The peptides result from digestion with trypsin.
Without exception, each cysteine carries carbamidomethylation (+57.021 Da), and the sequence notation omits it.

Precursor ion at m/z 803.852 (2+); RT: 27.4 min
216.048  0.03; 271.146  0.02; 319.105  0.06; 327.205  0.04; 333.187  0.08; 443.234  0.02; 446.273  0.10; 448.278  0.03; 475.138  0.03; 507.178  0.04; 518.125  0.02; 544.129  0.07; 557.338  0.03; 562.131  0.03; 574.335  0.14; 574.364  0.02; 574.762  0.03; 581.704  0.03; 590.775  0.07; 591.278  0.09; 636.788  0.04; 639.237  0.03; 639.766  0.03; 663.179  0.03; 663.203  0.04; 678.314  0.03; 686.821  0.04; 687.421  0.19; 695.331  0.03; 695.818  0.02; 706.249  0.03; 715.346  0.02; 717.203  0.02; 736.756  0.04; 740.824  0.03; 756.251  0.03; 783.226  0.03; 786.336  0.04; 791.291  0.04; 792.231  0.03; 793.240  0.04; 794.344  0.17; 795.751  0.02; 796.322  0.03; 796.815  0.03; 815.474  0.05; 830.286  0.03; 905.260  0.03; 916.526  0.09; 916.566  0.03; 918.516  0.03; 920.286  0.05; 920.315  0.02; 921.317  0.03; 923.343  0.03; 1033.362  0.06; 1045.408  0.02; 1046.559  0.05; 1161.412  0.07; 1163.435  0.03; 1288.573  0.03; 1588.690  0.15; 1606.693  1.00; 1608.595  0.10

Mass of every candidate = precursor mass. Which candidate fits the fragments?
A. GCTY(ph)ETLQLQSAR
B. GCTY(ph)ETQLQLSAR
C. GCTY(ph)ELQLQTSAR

Final answer: B, GCTY(ph)ETQLQLSAR.

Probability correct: 99%
Matched peaks:
319.11 b3
333.19 y3
446.27 y4
544.13 b4-H2O
562.13 b4
574.34 y5
686.82 y11-NH3^2
687.42 y6
695.33 y11^2
792.23 b6
815.47 y7
916.53 y8
920.29 b7
1033.36 b8
1161.41 b9
1288.57 y10
1606.69 prec